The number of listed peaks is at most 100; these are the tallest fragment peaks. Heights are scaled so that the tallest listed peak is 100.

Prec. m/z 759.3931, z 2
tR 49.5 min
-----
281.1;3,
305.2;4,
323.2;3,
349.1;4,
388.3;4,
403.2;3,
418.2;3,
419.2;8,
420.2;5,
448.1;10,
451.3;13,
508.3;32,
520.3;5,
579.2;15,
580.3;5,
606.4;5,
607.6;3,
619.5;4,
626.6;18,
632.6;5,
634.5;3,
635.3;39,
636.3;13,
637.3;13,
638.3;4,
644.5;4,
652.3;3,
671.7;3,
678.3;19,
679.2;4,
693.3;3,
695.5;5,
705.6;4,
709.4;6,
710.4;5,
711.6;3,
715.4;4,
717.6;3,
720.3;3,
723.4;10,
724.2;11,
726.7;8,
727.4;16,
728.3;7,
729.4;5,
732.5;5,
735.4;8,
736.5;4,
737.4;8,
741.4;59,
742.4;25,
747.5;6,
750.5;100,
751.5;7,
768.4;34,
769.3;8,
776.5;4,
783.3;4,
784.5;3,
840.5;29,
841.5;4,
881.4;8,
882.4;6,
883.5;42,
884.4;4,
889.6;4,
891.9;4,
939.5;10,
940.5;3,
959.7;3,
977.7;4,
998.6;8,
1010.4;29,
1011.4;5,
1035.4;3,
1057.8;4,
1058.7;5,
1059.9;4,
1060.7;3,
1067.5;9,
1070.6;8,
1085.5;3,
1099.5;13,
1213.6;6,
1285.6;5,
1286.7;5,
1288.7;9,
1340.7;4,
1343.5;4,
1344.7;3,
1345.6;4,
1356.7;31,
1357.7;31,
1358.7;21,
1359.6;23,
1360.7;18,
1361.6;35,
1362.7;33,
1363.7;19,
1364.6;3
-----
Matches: {"(+304.21)-NTDDMEGK(+304.21)": 0.99}
PTMs: a TMTpro tag on the N-terminus and a TMTpro tag on K8
Intensity explained: 35%
Bonds covered: 7 of 7
Order not fixed by the main ion series: none
Identified fragments: 419.2 -> b_1+; 451.3 -> y_1+; 508.3 -> y_2+; 520.3 -> b_2+; 635.3 -> b_3+; 636.3 -> b_3+ isotope; 637.3 -> y_3+; 638.3 -> y_3+ isotope; 750.5 -> precursor-H2O++; 768.4 -> y_4+; 769.3 -> y_4+ isotope; 881.4 -> b_5+; 882.4 -> b_5+ isotope; 883.5 -> y_5+; 884.4 -> y_5+ isotope; 1010.4 -> b_6+; 1011.4 -> b_6+ isotope; 1067.5 -> b_7+; 1099.5 -> y_7+

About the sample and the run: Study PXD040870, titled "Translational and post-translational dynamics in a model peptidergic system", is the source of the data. The biological source of the sample is Rattus norvegicus. Sample conditions: strain: Sprague Dawley; material: supraoptic nucleus (neuronal cell bodies); group: treatments mixed within TMT plex: control and 48 h water deprivation; fraction: 12. Peptides were produced with trypsin as the protease. The instrument in this experiment was Orbitrap Fusion Lumos; ions were fragmented by CID. Fragment tolerance: 0.5 m/z.